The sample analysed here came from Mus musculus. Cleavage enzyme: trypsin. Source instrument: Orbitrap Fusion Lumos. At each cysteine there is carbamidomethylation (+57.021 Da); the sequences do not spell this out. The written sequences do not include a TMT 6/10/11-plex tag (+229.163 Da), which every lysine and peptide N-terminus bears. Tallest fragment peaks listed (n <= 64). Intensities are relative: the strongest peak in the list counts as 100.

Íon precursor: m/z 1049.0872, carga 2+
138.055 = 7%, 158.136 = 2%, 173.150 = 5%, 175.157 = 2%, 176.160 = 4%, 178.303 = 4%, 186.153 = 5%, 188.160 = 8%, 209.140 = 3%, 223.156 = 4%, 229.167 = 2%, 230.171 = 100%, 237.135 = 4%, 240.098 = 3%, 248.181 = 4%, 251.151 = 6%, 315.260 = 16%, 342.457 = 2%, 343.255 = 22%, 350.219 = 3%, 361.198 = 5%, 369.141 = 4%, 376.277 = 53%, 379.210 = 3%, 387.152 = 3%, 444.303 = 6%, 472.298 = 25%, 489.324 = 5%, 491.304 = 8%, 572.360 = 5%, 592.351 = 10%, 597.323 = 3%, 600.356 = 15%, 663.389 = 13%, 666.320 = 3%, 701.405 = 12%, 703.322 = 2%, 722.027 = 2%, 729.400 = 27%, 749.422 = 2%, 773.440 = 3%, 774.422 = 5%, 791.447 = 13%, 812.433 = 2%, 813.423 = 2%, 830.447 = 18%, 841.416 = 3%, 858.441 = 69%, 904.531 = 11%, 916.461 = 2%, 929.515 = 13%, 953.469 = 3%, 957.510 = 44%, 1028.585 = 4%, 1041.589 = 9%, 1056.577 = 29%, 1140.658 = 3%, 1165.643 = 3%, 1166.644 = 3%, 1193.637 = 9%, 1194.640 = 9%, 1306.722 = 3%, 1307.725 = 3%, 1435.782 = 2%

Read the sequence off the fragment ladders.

The 2+ precursor at m/z 1049.0872 corresponds to a neutral mass of 2096.160 Da.

y ions, from the C-terminus, starting at water plus a proton (19.018):
y1 376.277: +357.259 = K(+229.16)
y2 491.304: +115.027 = D
y3 592.351: +101.047 = T
y4 663.389: +71.038 = A
y5 791.447: +128.058 = Q
y6 904.531: +113.084 = L/I
y7 1041.589: +137.058 = H
y8 1140.658: +99.069 = V
Last y ion to MH+: 956.51 = a gap, left open

b ions: N-terminus first, starting mass one proton (1.007):
b1 343.255: +342.248 = L/I with the terminal +229.16
b2 472.298: +129.043 = E
b3 600.356: +128.058 = Q
b4 729.400: +129.044 = E
b5 858.441: +129.041 = E
b6 957.510: +99.069 = V
b7 1056.577: +99.067 = V
b8 1193.637: +137.060 = H
b9 1306.722: +113.085 = L/I

The assignment is LEQEEVVHLQATDK, and calculation gives its mass as 2096.152 Da. The mass differences alone cannot distinguish L from I.

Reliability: very high, 99%
Peaks accounted for: 376.277 [y1], 491.304 [y2], 592.351 [y3], 663.389 [y4], 791.447 [y5], 904.531 [y6], 1041.589 [y7], 1140.658 [y8], 343.255 [b1], 472.298 [b2], 600.356 [b3], 729.400 [b4], 858.441 [b5], 957.510 [b6], 1056.577 [b7], 1193.637 [b8], 597.323 [b8++], 1306.722 [b9], 773.440 [y5-H2O], 774.422 [y5-NH3], 841.416 [b5-NH3], 315.260 [a1], 444.303 [a2], 572.360 [a3], 701.405 [a4], 830.447 [a5], 929.515 [a6], 1028.585 [a7], 1165.643 [a8], 209.140 [int. VH-CO], 223.156 [int. HL-CO], 237.135 [int. VH], 251.151 [int. HL], 350.219 [int. VHL], 369.141 [int. EQE-H2O], 379.210 [int. HLQ], 387.152 [int. EQE], 230.171 [whole tag], 1166.644 [a8 iso1], 1194.640 [b8 iso1], 1307.725 [b9 iso1]